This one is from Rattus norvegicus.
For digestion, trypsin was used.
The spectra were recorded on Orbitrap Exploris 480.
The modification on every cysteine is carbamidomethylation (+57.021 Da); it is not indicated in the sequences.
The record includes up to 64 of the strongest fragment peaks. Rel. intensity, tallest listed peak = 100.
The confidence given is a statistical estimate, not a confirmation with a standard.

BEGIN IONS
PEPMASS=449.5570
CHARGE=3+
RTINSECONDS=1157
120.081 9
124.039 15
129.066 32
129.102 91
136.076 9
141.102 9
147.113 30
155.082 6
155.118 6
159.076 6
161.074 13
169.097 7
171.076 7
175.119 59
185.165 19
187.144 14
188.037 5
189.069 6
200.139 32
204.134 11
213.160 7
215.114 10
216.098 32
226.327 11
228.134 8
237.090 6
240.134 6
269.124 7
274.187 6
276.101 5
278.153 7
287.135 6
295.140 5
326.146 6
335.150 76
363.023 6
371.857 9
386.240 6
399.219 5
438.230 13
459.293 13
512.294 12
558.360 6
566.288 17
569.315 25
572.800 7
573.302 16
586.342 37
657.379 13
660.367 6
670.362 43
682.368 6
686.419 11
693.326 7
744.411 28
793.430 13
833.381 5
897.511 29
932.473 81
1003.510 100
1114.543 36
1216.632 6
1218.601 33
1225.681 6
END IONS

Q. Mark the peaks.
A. 175.119 [y1]; 586.342 [y5]; 657.379 [y6]; 744.411 [y7]; 438.230 [y8^2+]; 932.473 [y9]; 1003.510 [y10]; 566.288 [y11^2+]; 1218.601 [y12]; 129.066 [b2]; 216.098 [b3]; 569.315 [y5-NH3]; 1114.543 [y11-NH3]; 326.146 [b4-H2O]; 141.102 [internal AP-CO]; 155.082 [internal PG]; 159.076 [internal AS]; 161.074 [internal GM-CO]; 169.097 [internal AP]; 189.069 [internal GM]; 269.124 [internal ASQ-H2O]; 276.101 [internal GMS]; 287.135 [internal ASQ]

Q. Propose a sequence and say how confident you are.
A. GASQAGMSAPGTRR (firm, 99%)

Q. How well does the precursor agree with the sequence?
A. Taking 449.5580 as the calculated m/z, the error equals -2.2 ppm.

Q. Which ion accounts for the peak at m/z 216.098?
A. Identity of m/z 216.098: b3 - the first 3 residues (GAS), charge 1+.

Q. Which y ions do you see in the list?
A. y1, y5, y6, y7, y8, y9, y10, y11 and y12.

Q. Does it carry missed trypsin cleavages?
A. Yes: after R13 (1 in all).